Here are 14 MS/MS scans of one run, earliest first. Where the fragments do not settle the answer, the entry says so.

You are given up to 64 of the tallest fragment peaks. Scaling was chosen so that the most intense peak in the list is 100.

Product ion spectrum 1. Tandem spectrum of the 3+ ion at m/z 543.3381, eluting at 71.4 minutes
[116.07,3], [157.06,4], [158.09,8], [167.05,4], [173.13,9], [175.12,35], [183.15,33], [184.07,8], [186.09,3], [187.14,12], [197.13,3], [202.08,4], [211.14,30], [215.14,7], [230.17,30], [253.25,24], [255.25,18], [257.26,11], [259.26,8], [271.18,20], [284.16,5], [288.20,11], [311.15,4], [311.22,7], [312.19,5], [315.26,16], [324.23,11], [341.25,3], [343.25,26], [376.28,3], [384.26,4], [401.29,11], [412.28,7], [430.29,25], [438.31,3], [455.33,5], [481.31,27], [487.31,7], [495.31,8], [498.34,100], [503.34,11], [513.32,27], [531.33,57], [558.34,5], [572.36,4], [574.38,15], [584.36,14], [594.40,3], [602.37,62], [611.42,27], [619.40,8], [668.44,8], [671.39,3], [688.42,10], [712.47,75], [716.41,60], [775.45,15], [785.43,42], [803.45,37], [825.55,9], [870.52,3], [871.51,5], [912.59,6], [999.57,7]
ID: (+229.16)-ISTANSLTLPILR (confidence 75%)
Peak identities:
- 158.09: y1-NH3
- 175.12: y1
- 183.15: int. LP-CO
- 184.07: int. NS-H2O
- 186.09: int. AN
- 187.14: int. LT-CO
- 197.13: int. LT-H2O
- 202.08: int. NS
- 211.14: int. LP
- 215.14: int. LT
- 230.17: whole tag
- 271.18: y2-NH3
- 288.20: y2
- 312.19: int. TLP
- 315.26: a1
- 324.23: int. LPI
- 343.25: b1
- 384.26: y3-NH3
- 401.29: y3
- 412.28: b2-H2O
- 430.29: b2
- 481.31: y4-NH3
- 498.34: y4
- 503.34: a3
- 513.32: b3-H2O
- 531.33: b3
- 574.38: a4
- 584.36: b4-H2O
- 594.40: y5-NH3
- 602.37: b4
- 611.42: y5
- 688.42: a5
- 712.47: y6
- 716.41: b5
- 775.45: a6
- 785.43: b6-H2O
- 803.45: b6
- 825.55: y7
- 912.59: y8
- 999.57: b8-H2O

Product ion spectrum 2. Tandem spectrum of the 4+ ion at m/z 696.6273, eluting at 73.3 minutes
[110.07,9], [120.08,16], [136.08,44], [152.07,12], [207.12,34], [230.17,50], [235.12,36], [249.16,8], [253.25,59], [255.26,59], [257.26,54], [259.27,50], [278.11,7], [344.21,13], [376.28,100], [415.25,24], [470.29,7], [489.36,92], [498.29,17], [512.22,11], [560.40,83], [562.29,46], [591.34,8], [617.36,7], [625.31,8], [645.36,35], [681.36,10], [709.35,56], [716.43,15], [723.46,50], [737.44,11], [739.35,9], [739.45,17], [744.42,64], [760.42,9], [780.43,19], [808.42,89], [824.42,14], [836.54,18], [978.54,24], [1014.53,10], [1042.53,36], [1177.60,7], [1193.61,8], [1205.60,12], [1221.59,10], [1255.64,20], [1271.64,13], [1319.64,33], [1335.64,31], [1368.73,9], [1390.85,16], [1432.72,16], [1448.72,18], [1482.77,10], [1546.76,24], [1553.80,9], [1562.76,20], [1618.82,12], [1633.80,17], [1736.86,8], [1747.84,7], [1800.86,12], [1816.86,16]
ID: (+229.16)-NAM(+15.99)FVPH(+15.99)YNLNANSIIYALK(+229.16) (confidence 15%); or (+229.16)-NAM(+15.99)FVP(+15.99)HYNLNANSIIYALK(+229.16) (confidence 10%)
Peak identities (best match):
- 110.07: imm(H)
- 120.08: imm(F)
- 136.08: imm(Y)
- 230.17: whole tag
- 278.11: int. YN
- 344.21: b1
- 376.28: y1
- 415.25: b2
- 489.36: y2
- 498.29: b3-CH4SO
- 560.40: y3
- 562.29: b3
- 645.36: b4-CH4SO
- 681.36: a4
- 709.35: b4
- 716.43: y11-NH3^2
- 723.46: y4
- 744.42: b5-CH4SO
- 780.43: a5
- 808.42: b5
- 836.54: y5
- 1221.59: b8
- 1271.64: b9-CH4SO
- 1335.64: b9
- 1448.72: b10
- 1562.76: b11
- 1633.80: b12
- 1747.84: b13
- 1816.86: b14-H2O

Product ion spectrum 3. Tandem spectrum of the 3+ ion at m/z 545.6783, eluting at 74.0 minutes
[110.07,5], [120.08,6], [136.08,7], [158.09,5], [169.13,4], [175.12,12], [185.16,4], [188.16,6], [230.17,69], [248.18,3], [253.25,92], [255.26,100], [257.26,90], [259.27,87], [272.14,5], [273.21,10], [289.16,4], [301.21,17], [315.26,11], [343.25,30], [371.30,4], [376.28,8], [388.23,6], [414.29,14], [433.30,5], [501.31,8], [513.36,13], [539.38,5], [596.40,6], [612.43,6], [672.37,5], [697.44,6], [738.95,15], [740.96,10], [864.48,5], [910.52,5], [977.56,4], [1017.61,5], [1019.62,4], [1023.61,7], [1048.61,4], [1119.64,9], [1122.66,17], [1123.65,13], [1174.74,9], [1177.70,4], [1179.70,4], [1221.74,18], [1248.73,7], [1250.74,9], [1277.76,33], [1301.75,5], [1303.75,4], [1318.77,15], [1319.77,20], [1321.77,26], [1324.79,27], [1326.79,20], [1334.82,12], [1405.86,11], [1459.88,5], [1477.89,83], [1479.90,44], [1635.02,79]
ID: (+229.16)-AIVVLLVNEGK(+229.16) with a sodium ion in place of a proton (+21.982 Da) (unlocalised) (confidence 40%)
Peak identities:
- 230.17: whole tag
- 273.21: a1
- 301.21: b1
- 376.28: y1
- 414.29: b2
- 433.30: y2
- 513.36: b3
- 612.43: b4
- 910.52: y6
- 1023.61: y7
- 1122.66: y8
- 1221.74: y9
- 1334.82: y10
- 1635.02: parent

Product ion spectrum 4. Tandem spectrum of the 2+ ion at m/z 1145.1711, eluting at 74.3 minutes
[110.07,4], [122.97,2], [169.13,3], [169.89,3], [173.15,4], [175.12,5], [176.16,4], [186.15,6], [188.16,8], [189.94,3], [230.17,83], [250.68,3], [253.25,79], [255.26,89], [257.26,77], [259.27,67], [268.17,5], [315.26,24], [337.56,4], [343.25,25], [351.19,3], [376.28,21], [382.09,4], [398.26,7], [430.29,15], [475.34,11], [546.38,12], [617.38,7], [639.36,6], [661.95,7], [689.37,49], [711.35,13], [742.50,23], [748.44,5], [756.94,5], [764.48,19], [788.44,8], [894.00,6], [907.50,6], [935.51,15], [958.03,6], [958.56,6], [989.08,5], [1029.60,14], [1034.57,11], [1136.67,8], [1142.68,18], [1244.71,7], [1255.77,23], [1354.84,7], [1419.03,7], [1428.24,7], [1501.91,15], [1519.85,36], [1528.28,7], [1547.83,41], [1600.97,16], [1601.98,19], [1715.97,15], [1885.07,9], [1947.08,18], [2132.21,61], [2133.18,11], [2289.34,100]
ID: none found

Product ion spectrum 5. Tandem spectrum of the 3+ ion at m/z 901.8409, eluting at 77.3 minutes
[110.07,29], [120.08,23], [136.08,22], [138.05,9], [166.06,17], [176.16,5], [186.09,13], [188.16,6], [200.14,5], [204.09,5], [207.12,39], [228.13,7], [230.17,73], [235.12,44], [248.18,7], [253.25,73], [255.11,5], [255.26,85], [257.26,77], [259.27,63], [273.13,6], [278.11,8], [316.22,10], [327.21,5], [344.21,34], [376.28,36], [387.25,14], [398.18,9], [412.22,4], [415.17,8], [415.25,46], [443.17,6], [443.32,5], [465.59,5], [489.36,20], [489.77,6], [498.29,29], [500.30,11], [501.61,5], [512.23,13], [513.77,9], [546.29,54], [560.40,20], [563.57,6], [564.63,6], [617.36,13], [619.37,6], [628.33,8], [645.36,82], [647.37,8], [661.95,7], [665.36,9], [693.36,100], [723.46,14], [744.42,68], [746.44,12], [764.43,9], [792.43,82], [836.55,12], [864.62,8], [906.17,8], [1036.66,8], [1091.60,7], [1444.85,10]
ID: (+229.16)-NAMVVPHYNLNANSIIYALK(+229.16) (confidence 75%)
Peak identities:
- 110.07: imm(H)
- 136.08: imm(Y)
- 230.17: whole tag
- 316.22: a1
- 344.21: b1
- 376.28: y1
- 387.25: a2
- 398.18: int. PHY
- 415.17: int. HYN
- 415.25: b2
- 489.36: y2
- 489.77: b7^2
- 512.23: int. PHYN
- 546.29: b3
- 560.40: y3
- 617.36: a4
- 628.33: b9^2
- 645.36: b4
- 723.46: y4
- 744.42: b5
- 836.55: y5
- 1036.66: y7

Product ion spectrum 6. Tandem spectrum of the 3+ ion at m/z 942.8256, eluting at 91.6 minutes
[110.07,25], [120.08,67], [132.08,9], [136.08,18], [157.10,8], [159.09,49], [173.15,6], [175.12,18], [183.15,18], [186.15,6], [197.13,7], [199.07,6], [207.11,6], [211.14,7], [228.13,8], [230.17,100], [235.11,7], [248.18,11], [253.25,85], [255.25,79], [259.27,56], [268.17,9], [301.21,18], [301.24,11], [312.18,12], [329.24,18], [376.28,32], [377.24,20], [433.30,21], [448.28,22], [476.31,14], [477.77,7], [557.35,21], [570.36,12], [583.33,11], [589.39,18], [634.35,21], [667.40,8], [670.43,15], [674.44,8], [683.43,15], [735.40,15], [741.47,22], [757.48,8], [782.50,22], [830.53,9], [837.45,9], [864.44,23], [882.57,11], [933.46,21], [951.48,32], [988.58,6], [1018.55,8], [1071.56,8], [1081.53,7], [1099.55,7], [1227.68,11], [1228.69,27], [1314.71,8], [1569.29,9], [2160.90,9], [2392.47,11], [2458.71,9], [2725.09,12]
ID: (+229.16)-AFWTESFVQWSPLGTYLATVHR with an M+1 precursor (confidence 55%); or (+229.16)-AFWTESFVQ(+0.98)WSPLGTYLATVHR (confidence 40%)
From protein: Eukaryotic translation initiation factor 3 subunit B (KIW84_051174, A0A9D4WLU4)
Peak identities (best match):
- 110.07: imm(H)
- 120.08: imm(F)
- 136.08: imm(Y)
- 159.09: imm(W)
- 175.12: y1
- 230.17: whole tag
- 268.17: int. PLG
- 301.21: b1
- 312.18: y2
- 448.28: b2
- 583.33: y5
- 634.35: b3
- 735.40: b4
- 864.44: b5
- 933.46: b6-H2O
- 951.48: b6
- 1227.68: y11
- 1228.69: y11 iso1
- 1314.71: y12

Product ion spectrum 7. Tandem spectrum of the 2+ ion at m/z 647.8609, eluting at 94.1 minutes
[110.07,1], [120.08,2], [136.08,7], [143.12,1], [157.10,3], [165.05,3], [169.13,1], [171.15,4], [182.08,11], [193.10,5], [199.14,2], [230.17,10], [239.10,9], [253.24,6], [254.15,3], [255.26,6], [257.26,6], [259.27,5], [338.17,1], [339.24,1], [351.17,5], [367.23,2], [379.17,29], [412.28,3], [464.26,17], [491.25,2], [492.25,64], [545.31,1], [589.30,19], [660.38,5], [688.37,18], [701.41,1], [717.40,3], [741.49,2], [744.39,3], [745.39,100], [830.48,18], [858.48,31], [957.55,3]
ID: [+229.1629]-C[+45.9877]IPVGLVVGY (confidence 90%)
Peak identities:
- 136.08: imm(Y)
- 157.10: int. VG
- 171.15: int. VV-CO
- 182.08: y1
- 199.14: int. VV
- 230.17: whole tag
- 239.10: y2
- 254.15: int. PVG
- 338.17: y3
- 351.17: a1
- 367.23: int. IPVG
- 379.17: b1
- 464.26: a2
- 492.25: b2
- 589.30: b3
- 660.38: a4
- 688.37: b4
- 717.40: a5
- 745.39: b5
- 830.48: a6
- 858.48: b6
- 957.55: b7

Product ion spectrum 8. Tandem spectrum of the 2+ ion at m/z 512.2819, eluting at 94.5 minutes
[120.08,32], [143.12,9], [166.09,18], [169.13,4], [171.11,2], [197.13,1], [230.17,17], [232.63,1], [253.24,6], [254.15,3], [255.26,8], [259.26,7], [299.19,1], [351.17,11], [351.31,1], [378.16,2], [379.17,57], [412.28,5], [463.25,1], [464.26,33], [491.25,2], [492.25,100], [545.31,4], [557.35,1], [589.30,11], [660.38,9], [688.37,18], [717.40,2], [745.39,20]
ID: [+229.1629]-C[+45.9877]IPVGLF (confidence 85%)
Peak identities:
- 120.08: imm(F)
- 143.12: int. GL-CO
- 166.09: y1
- 169.13: int. PV-CO
- 171.11: int. GL
- 197.13: int. PV
- 230.17: whole tag
- 254.15: int. PVG
- 351.17: a1
- 379.17: b1
- 464.26: a2
- 492.25: b2
- 589.30: b3
- 660.38: a4
- 688.37: b4
- 717.40: a5
- 745.39: b5

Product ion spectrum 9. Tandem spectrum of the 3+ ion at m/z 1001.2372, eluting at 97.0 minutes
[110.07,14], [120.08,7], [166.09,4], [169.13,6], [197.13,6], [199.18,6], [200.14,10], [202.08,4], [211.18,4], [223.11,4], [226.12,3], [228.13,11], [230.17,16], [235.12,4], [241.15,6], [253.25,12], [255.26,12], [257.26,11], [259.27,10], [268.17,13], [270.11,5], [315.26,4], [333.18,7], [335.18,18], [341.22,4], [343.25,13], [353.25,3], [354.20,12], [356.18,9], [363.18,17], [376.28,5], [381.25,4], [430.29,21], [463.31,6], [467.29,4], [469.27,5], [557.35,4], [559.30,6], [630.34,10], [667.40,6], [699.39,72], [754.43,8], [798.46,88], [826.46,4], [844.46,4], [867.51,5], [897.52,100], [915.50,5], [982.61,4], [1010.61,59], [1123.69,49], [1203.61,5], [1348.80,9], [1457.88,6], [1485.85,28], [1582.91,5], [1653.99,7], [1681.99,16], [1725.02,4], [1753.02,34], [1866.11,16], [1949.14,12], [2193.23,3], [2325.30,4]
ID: (+229.16)-LSPGDVVIIPAGHPVAITASSNLNLLGF (confidence 99%)
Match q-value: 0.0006 | From protein: Convicilin (cvc, Q9M3X6)
Peak identities:
- 110.07: imm(H)
- 120.08: imm(F)
- 166.09: y1
- 169.13: int. PV-CO
- 197.13: int. PV
- 200.14: int. NL-CO
- 202.08: int. SN
- 223.11: y2
- 226.12: int. PAG
- 228.13: int. NL
- 230.17: whole tag
- 235.12: int. HP
- 268.17: int. PVA
- 270.11: int. PGD
- 315.26: a1
- 341.22: int. LNL
- 343.25: b1
- 363.18: int. PAGH
- 381.25: int. PVAI
- 430.29: b2
- 559.30: int. PAGHPV
- 699.39: b5
- 798.46: b6
- 897.52: b7
- 982.61: a8
- 1010.61: b8
- 1123.69: b9
- 1348.80: b12
- 1582.91: b14
- 1653.99: a15
- 1681.99: b15
- 1725.02: a16
- 1753.02: b16
- 1866.11: b17
- 1949.14: b18-H2O

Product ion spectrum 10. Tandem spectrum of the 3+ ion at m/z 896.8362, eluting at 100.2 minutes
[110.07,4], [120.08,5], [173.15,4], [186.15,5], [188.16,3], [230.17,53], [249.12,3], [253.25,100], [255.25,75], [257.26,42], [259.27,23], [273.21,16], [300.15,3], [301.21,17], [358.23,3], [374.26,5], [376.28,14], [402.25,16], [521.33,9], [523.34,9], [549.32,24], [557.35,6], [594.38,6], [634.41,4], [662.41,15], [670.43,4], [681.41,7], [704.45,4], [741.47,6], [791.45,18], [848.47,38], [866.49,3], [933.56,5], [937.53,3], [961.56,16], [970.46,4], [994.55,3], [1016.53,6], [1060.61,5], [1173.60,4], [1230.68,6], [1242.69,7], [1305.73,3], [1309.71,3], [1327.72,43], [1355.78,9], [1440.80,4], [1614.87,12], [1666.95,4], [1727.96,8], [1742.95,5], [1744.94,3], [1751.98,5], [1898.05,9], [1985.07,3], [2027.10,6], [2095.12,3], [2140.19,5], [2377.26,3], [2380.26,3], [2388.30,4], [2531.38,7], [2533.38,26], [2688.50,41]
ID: unassigned

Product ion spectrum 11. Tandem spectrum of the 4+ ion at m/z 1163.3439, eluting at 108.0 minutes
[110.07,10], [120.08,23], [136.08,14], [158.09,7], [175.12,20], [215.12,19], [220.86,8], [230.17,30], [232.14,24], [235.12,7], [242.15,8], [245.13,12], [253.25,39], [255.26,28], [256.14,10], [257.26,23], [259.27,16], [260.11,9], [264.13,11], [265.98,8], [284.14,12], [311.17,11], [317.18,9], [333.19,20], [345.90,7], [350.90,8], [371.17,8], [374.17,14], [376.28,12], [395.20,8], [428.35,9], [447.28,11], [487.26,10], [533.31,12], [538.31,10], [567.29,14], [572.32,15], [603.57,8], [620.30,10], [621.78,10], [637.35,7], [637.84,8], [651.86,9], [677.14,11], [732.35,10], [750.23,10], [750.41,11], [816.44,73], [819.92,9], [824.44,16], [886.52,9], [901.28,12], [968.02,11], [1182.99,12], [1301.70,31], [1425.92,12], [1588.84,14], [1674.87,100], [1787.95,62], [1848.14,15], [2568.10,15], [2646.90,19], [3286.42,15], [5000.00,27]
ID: (+229.16)-NLDRDFLPTPFELFPPSLGNALMQATENM(+15.99)NLTPWSLTGR with an M+1 precursor (confidence 50%); or (+229.16)-NLDRDFLPTPFELFPPSLGNALM(+15.99)QATENMNLTPWSLTGR with an M+1 precursor (confidence 25%)
Peak identities (best match):
- 120.08: imm(F)
- 158.09: y1-NH3
- 175.12: y1
- 215.12: y2-NH3
- 230.17: whole tag
- 232.14: y2
- 245.13: int. PF
- 256.14: int. PW-CO
- 260.11: int. MQ
- 284.14: int. PW
- 333.19: y3
- 371.17: int. PWS
- 374.17: int. PFE
- 487.26: b6-NH3^2
- 533.31: y5
- 572.32: b3
- 816.44: y7
- 968.02: b14^2
- 1301.70: b9
- 1674.87: b12
- 1787.95: b13

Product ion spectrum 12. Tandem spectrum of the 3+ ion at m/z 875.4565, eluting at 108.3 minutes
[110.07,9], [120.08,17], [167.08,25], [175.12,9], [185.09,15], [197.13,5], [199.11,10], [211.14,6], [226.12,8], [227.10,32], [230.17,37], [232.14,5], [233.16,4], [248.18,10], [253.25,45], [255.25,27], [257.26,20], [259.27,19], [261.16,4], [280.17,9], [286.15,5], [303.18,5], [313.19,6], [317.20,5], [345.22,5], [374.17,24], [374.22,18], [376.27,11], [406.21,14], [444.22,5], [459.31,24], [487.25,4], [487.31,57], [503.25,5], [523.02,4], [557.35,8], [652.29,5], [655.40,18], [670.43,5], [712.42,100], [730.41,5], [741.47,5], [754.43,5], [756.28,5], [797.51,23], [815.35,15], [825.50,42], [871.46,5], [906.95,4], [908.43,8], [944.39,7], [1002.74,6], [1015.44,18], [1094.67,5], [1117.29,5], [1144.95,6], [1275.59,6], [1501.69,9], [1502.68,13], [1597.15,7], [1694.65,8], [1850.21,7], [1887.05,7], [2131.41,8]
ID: [+229.1629]-SGLPAGIPSLPEFLAEYC[+45.9877]SLAGR with an M+1 precursor (confidence 90%)
From protein: Acyl-CoA dehydrogenase ibr3 (KIW84_014321, A0A9D5BMW5)
Peak identities:
- 120.08: imm(F)
- 167.08: int. PS-H2O
- 175.12: y1
- 185.09: int. PS
- 199.11: int. PE-CO
- 211.14: int. LP
- 226.12: int. PAG
- 227.10: int. PE
- 230.17: whole tag
- 232.14: y2
- 233.16: int. FL-CO
- 261.16: int. FL
- 286.15: y3-NH3
- 303.18: y3
- 317.20: b1
- 374.17: int. PEF
- 374.22: b2
- 459.31: a3
- 487.25: int. LPEF
- 487.31: b3
- 652.29: y6
- 655.40: b5
- 712.42: b6
- 797.51: a7
- 815.35: y7
- 825.50: b7
- 944.39: y8
- 1015.44: y9
- 1275.59: y11
- 1501.69: y13

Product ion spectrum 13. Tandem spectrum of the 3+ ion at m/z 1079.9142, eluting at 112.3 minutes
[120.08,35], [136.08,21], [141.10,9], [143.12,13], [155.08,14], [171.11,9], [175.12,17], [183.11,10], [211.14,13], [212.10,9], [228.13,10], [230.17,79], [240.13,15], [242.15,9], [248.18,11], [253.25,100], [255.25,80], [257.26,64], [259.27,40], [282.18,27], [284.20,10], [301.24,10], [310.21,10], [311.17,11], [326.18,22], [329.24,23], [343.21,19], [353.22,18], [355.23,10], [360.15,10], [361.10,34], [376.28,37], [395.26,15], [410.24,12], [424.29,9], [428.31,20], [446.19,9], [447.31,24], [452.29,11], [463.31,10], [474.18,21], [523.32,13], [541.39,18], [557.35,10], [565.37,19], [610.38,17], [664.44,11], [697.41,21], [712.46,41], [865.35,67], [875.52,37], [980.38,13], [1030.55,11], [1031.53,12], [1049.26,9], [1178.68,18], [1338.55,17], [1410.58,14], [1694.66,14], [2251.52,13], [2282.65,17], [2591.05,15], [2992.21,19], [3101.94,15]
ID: [+229.1629]-VVLGNYFGVPC[+45.9877]NLVTILQGFESYAK[+229.1629] with an M+2 precursor (confidence 50%); or [+229.1629]-VVLGNYFGVPC[+45.9877]N[+0.9840]LVTILQGFESYAK[+229.1629] with an M+1 precursor (confidence 30%); or [+229.1629]-VVLGNYFGVPC[+45.9877]NLVTILQ[+0.9840]GFESYAK[+229.1629] with an M+1 precursor (confidence 5%)
From protein: Beta-D-xylosidase 7 (KIW84_022300, A0A9D5B6G5)
Peak identities (best match):
- 120.08: imm(F)
- 136.08: imm(Y)
- 230.17: whole tag
- 301.24: a1
- 329.24: b1
- 355.23: int. ILQ
- 361.10: int. PC[+45.9877]N
- 376.28: y1
- 428.31: b2
- 447.31: y2
- 474.18: int. PC[+45.9877]NL
- 541.39: b3
- 610.38: y3
- 697.41: y4
- 712.46: b5
- 875.52: b6
- 1030.55: y7
- 1178.68: b9

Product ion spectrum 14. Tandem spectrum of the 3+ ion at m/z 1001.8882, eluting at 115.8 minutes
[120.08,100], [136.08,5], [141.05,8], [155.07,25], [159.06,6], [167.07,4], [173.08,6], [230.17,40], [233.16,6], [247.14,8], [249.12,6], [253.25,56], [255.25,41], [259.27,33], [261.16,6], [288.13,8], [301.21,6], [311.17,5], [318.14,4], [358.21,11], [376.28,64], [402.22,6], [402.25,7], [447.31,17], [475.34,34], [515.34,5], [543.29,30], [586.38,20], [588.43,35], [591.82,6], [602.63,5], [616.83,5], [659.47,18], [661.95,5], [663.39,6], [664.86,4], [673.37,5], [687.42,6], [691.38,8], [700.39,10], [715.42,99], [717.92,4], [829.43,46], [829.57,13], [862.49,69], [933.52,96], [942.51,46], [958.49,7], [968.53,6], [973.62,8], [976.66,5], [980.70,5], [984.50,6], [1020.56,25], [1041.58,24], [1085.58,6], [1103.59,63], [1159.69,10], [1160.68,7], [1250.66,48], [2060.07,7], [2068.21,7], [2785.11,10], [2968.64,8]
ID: (+229.16)-GDGLGAEIVGTFILVYTVFSATDAK(+229.16) with an M+1 precursor (confidence 90%)
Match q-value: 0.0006 | From protein: Probable aquaporin PIP-type 7a (TRG-31, P25794)
Peak identities:
- 120.08: imm(F)
- 136.08: imm(Y)
- 230.17: whole tag
- 376.28: y1
- 402.22: b2
- 447.31: y2
- 663.39: y4
- 700.39: b6
- 829.43: b7
- 942.51: b8
- 968.53: y7
- 1041.58: b9

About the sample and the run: The sample originates from Lathyrus oleraceus subsp. oleraceus. Sample details: material: seed protein isolate. The proteins were cleaved with trypsin. Data were collected on Q Exactive.